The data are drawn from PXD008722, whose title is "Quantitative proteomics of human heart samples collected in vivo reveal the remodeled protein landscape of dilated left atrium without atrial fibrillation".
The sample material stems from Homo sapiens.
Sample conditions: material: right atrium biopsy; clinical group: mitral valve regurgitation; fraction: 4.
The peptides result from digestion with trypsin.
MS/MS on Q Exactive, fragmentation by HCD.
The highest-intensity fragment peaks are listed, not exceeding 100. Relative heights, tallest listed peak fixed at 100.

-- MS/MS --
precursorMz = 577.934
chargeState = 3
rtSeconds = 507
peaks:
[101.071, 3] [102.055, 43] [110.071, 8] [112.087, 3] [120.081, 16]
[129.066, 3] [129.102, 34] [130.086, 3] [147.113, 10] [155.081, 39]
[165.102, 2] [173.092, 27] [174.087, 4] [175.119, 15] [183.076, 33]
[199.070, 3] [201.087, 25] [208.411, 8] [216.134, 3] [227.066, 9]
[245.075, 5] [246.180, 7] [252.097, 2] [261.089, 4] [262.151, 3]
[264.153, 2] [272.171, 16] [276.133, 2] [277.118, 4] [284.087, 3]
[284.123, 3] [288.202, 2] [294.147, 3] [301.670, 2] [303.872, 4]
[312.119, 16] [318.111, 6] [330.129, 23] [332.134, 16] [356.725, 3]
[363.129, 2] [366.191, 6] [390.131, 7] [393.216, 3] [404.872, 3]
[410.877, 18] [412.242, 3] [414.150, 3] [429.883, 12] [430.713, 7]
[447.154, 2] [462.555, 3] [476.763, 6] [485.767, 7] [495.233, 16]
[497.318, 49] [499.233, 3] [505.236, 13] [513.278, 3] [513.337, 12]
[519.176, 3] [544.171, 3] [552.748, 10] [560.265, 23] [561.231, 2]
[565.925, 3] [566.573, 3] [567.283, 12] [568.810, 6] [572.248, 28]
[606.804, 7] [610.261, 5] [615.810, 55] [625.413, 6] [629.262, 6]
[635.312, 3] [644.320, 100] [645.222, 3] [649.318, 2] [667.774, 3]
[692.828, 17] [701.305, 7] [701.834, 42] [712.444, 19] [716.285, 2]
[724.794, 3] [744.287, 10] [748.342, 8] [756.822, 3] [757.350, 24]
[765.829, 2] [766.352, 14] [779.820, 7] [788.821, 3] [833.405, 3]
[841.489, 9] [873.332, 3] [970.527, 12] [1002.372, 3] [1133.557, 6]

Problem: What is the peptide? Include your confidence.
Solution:
#1 EAEDGPM[Dioxidation]EESKPKPR - 0.90

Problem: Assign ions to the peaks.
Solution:
ion	m/z
y1 +R	175.119
y2 +P	272.171
y4 +PK	497.318
y5 +K	625.413
y6 +S	712.444
y6^2	356.725
y7 +E	841.489
y8 +E	970.527
y8^2	485.767
y9 +M[Dioxidation]	1133.557
y9^2	567.283
y10^2 +P	615.810
y11^2 +G	644.320
y12^2 +D	701.834
y13^2 +E	766.352
b2 +EA	201.087
b3 +E	330.129
y7-H2O^2	412.242
y8-H2O^2	476.763
y10-H2O^2	606.804
y11-H2O^2	635.312
y12-H2O^2	692.828
y13-H2O^2	757.350
b2-H2O	183.076
b3-H2O	312.119
a1	102.055
a2	173.092
internal GP	155.081
internal SK	216.134
internal ED-H2O	227.066
internal ED	245.075
internal PM[Dioxidation]	261.089
internal GPM[Dioxidation]	318.111
internal PM[Dioxidation]E	390.131
internal GPM[Dioxidation]E	447.154
internal PM[Dioxidation]EE	519.176
imm. R-NH3	112.087

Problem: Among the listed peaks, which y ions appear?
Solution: y1, y2, y4, y5, y6, y7, y8, y9, y10, y11, y12 and y13.

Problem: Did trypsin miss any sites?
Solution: No missed sites.

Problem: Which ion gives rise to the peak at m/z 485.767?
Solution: The ion y8^2 accounts for m/z 485.767: the last 8 residues (EESKPKPR), charge 2+.

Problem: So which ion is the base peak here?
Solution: Assignment for m/z 644.320: y11^2, i.e. the last 11 residues (GPMEESKPKPR), charge 2+.